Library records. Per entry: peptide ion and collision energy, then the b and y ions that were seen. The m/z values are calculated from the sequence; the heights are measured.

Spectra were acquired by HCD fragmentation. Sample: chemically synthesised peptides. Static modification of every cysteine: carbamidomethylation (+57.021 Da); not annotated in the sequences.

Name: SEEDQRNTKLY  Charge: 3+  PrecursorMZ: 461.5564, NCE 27
182.081	322	y1
217.082	999	b2
295.165	378	y2
346.124	54	b3
397.730	40	y6++
423.260	46	y3
461.151	50	b4
461.759	579	y7++
519.272	216	y8++
524.308	13	y4
583.794	908	y9++
601.294	38	b10++
638.351	13	y5
648.315	138	y10++
794.452	9	y6
859.354	4	b7
922.510	6	y7
960.402	13	b8
1037.537	5	y8
1088.497	4	b9

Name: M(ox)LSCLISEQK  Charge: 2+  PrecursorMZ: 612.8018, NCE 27
147.113	133	y1
261.127	556	b2
275.171	161	y2
348.159	178	b3
404.214	47	y3
491.246	627	y4
508.189	71	b4
604.330	508	y5
621.273	73	b5
717.414	182	y6
734.358	117	b6
877.445	417	y7
964.477	999	y8
1077.561	82	y9
1078.491	42	b9

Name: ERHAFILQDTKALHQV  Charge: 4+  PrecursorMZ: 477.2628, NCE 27
118.086	83	y1
212.109	174	b3++
246.145	218	y2
247.627	243	b4++
286.151	121	b2
321.161	388	b5++
348.214	122	y6++
377.703	509	b6++
383.204	179	y3
398.737	999	y7++
423.210	455	b3
434.245	254	b7++
470.921	48	b12+++
471.601	53	y12+++
494.247	514	b4
496.288	100	y4
498.275	219	b8++
520.280	166	y9++
554.302	222	b14+++
555.788	805	b9++
567.325	414	y5
576.822	466	y10++
596.988	46	b15+++
606.312	59	b10++
633.364	449	y11++
641.315	540	b5
695.420	105	y6
705.878	95	b12++
706.898	165	y12++
742.417	41	y13++
754.399	452	b6
762.420	78	b13++
796.468	41	y7
830.950	35	b14++
867.484	204	b7
911.495	90	y8
1039.553	32	y9

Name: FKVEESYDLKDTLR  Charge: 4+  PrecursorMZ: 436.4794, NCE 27
175.119	120	y1
252.642	33	y4++
252.644	33	b4++
276.171	139	b2
288.203	68	y2
316.690	228	y5++
317.166	48	b5++
341.854	47	y8+++
360.682	38	b6++
370.865	21	y9+++
373.232	893	y6++
375.239	66	b3
389.251	225	y3
430.745	616	y7++
452.222	10	b11+++
499.727	20	b8++
504.278	999	y4
504.282	999	b4
512.277	579	y8++
532.614	368	y13+++
555.793	791	y9++
620.314	184	y10++
620.316	184	b10++
632.373	367	y5
684.836	121	y11++
720.356	112	b6
734.370	58	y12++
745.457	97	y6
860.484	117	y7
883.420	18	b7
998.447	23	b8
1023.547	10	y8
1110.579	11	y9